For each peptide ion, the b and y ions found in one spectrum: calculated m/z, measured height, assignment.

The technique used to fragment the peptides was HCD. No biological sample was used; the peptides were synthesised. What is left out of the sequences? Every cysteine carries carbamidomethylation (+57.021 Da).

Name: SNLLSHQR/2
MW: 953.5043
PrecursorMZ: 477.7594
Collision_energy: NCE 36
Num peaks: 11
175.119 180 y1
202.082 999 b2
264.138 50 y4^2
303.178 120 y2
315.166 170 b3
320.680 40 y5^2
377.222 30 y6^2
440.236 190 y3
527.268 899 y4
640.353 589 y5
753.437 220 y6

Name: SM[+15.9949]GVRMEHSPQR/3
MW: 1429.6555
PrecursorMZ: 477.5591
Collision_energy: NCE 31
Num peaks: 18
175.119 140 y1
200.619 50 y3^2
235.075 70 b2
244.135 20 y4^2
303.178 20 y2
312.664 60 y5^2
400.230 500 y3
472.707 100 b8^2
487.262 400 y4
516.224 60 b9^2
520.756 50 y8^2
547.266 20 b5
570.291 50 y9^2
598.801 999 y10^2
624.321 120 y5
672.319 80 y11^2
753.364 20 y6
807.349 140 b7

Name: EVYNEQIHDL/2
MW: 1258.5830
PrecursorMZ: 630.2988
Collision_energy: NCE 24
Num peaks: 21
132.102 10 y1
229.118 480 b2
247.129 70 y2
384.188 509 y3
392.182 70 b3
434.712 80 y7^2
497.272 280 y4
506.225 30 b4
507.238 100 b8^2
516.243 769 y8^2
564.751 30 b9^2
565.777 50 y9^2
625.330 390 y5
635.267 50 b5
754.373 420 y6
763.326 20 b6
868.416 639 y7
876.410 20 b7
1013.469 40 b8
1031.479 999 y8
1130.548 20 y9

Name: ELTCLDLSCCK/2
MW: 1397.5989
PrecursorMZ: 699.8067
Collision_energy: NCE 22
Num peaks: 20
147.113 70 y1
243.134 260 b2
307.143 160 y2
344.182 140 b3
467.174 280 y3
504.212 90 b4
528.220 250 y8^2
554.206 719 y4
578.743 919 y9^2
617.296 100 b5
635.285 70 y10^2
667.290 370 y5
732.323 90 b6
782.317 999 y6
845.407 70 b7
895.401 549 y7
932.439 30 b8
1055.432 470 y8
1156.479 480 y9
1252.501 20 b10

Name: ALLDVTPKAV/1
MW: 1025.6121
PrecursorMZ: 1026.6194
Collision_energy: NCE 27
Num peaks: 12
185.128 30 b2
317.218 40 y3
413.239 90 b4
414.271 999 y4
512.308 90 b5
515.319 270 y5
613.356 190 b6
614.387 110 y6
729.414 50 y7
838.503 70 b8
842.498 30 y8
909.540 360 b9

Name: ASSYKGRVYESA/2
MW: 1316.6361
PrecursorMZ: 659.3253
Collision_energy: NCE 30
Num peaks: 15
159.076 230 b2
177.087 351 y2
246.108 99 b3
425.233 154 b8^2
455.243 263 y8^2
536.775 351 y9^2
571.285 999 b10^2
580.291 648 y10^2
614.801 494 b11^2
623.807 714 y11^2
781.384 900 y7
849.458 176 b8
909.479 560 y8
1072.542 252 y9
1141.564 263 b10

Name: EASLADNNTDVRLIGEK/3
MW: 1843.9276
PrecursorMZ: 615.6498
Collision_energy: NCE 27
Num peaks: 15
147.113 20 y1
201.087 40 b2
288.119 30 b3
333.177 40 y3
407.761 40 y7^2
515.798 20 y9^2
572.820 40 y10^2
629.841 150 y11^2
687.355 569 y12^2
722.873 999 y13^2
779.415 140 y14^2
814.515 30 y7
822.931 310 y15^2
858.450 30 y16^2
929.541 10 y8

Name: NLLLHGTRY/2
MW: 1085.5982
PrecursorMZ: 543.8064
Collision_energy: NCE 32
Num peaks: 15
182.081 599 y1
228.134 689 b2
317.159 410 y5^2
341.218 629 b3
373.701 200 y6^2
430.243 330 y7^2
439.230 30 y3
453.269 60 b8^2
454.302 50 b4
486.785 120 y8^2
496.251 569 y4
591.361 50 b5
633.310 999 y5
746.394 849 y6
859.478 509 y7

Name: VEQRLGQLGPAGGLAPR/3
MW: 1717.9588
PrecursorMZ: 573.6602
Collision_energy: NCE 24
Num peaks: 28
229.118 105 b2
272.172 53 y2
343.209 79 y3
369.716 999 y8^2
398.227 315 y9^2
406.225 131 b7^2
454.769 53 y10^2
456.293 53 y4
462.767 79 b8^2
491.277 289 b9^2
513.314 184 y5
539.804 79 b10^2
570.336 683 y6
575.322 131 b11^2
603.833 53 b12^2
626.362 26 b5
632.344 26 b13^2
641.373 237 y7
681.902 53 y14^2
683.383 53 b6
738.426 579 y8
745.931 237 y15^2
795.447 368 y9
810.452 105 y16^2
811.442 263 b7
908.531 53 y10
924.526 237 b8
981.548 526 b9

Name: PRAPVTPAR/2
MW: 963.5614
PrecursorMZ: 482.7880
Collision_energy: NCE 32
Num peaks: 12
175.119 999 y1
254.161 571 b2
325.198 214 b3
343.209 143 y3
360.214 71 b7^2
434.262 143 y8^2
444.257 143 y4
521.319 143 b5
622.367 428 b6
640.378 714 y6
711.415 928 y7
790.457 428 b8

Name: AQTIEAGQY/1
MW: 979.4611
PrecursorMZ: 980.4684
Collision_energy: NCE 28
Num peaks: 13
200.103 509 b2
301.151 999 b3
310.140 190 y2
367.161 220 y3
414.235 370 b4
438.198 240 y4
543.277 569 b5
567.241 450 y5
614.314 420 b6
671.336 270 b7
680.325 150 y6
781.373 330 y7
799.394 230 b8

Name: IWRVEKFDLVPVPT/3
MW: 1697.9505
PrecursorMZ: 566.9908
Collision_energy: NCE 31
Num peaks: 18
120.066 20 y1
217.118 999 y2
300.171 20 b2
456.272 30 b3
537.790 60 b8^2
555.340 20 b4
594.332 50 b9^2
622.350 20 y11^2
643.866 170 b10^2
684.383 90 b5
692.393 250 b11^2
700.401 10 y12^2
741.927 150 b12^2
812.478 30 b6
959.546 10 b7
1074.573 30 b8
1187.657 20 b9
1286.726 40 b10

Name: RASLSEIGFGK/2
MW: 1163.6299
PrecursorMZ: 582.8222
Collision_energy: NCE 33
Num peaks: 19
147.113 280 y1
204.134 789 y2
228.146 10 b2
258.150 30 b5^2
315.178 20 b3
351.203 270 y3
379.214 30 b7^2
407.725 60 b8^2
408.224 420 y4
428.262 50 b4
509.769 20 b10^2
515.294 70 b5
521.308 170 y5
644.336 999 b6
737.383 40 y7
757.420 250 b7
814.442 859 b8
961.510 350 b9
1018.532 260 b10